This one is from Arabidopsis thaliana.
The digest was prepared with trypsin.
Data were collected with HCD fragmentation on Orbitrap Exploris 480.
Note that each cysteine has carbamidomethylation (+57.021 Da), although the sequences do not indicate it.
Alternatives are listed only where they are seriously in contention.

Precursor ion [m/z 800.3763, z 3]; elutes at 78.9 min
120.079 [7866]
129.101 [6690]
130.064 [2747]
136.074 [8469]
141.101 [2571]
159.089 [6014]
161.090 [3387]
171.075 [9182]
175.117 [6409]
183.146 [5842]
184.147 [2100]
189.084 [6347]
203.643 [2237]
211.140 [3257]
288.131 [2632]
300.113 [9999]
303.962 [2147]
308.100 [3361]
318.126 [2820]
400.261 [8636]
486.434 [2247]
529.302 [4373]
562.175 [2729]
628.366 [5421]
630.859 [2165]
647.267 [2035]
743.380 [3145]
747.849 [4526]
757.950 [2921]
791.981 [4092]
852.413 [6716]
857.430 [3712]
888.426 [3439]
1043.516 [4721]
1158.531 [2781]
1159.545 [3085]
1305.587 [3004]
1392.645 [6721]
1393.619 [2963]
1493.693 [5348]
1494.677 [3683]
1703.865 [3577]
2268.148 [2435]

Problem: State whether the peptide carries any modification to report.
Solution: No, none to report.

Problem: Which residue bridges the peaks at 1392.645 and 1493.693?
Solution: A residue mass of 101.048, that of threonine (T), matches the observed gap of 101.048.

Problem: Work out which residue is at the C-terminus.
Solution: R (arginine).

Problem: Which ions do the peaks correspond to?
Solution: 175.117 y1 +R, 400.261 y3 +PK, 529.302 y4 +E, 628.366 y5 +V, 857.430 y7 +ND, 1043.516 y8 +W, 1158.531 y9 +D, 1392.645 y11 +SF, 1493.693 y12 +T, 852.413 y14++ +PL, 189.084 b2 +TS, 318.126 b3 +E, 171.075 b2-H2O, 300.113 b3-H2O, 161.090 a2, 183.146 internal-PL-CO, 211.140 internal-PL, 308.100 internal-FC, 120.079 imm. F, 159.089 imm. W

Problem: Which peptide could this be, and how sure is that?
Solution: TSEFCAPLTSFDWNDVEPKR
How sure: highly likely
Lower-ranked matches: none close

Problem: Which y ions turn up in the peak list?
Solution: y1, y3, y4, y5, y7, y8, y9, y11, y12 and y14.

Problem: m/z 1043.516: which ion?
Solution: Identity of m/z 1043.516: y8 - the last 8 residues (WNDVEPKR), charge 1+.

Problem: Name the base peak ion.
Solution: That peak, m/z 300.113, is b3-H2O: the first 3 residues (TSE), charge 1+ after loss of water.

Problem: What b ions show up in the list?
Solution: b2 and b3.